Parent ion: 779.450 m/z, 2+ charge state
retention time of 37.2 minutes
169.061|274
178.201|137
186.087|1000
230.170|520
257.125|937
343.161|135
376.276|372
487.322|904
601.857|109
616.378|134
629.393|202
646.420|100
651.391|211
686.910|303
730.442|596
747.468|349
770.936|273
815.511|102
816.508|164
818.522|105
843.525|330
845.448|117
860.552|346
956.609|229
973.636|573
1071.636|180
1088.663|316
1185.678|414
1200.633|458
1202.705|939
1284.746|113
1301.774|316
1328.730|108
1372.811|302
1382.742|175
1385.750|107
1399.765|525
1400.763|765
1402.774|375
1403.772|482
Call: GQAVNDLITNRK[TMT6plex]
Match probability: 0.99
Molecular formula: C63[13C]4H117N20[15N]O21
Calculated mass: 1556.8837 Da
Intensity explained: 73%
Bonds covered: 9 of 11
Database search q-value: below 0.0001
Protein match: Carboxylesterase 1F (Ces1f, Q91WU0)
Order taken from the database: G1-Q2, N10-R11
Matched peaks:
| m/z | ion |
|---|---|
| 169.06 | b2-NH3 |
| 186.09 | b2 |
| 230.17 | cleaved tag |
| 257.13 | b3 |
| 343.16 | internal-NDL |
| 376.28 | y1 |
| 487.32 | y6++ |
| 601.86 | y8++ |
| 629.39 | y3-NH3 |
| 646.42 | y3 |
| 651.39 | y9++ |
| 686.91 | y10++ |
| 730.44 | y4-NH3 |
| 747.47 | y4 |
| 770.94 | precursor-NH3++ |
| 843.53 | y5-NH3 |
| 860.55 | y5 |
| 956.61 | y6-NH3 |
| 973.64 | y6 |
| 1071.64 | y7-NH3 |
| 1088.66 | y7 |
| 1185.68 | y8-NH3 |
| 1202.71 | y8 |
| 1284.75 | y9-NH3 |
| 1301.77 | y9 |
| 1372.81 | y10 |

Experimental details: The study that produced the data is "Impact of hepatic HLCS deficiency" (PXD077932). Organism of origin: Mus musculus. Sample conditions: run type: fraction series; material: liver; genotype: Hlcs floxed; time: 24 h fasted; tmt mix: eGFP-injected control and iCre-injected Hlcs liver knockout; fraction: 16. The proteins underwent trypsin digestion. The instrument in this experiment was Orbitrap Fusion Lumos; ions were fragmented by HCD.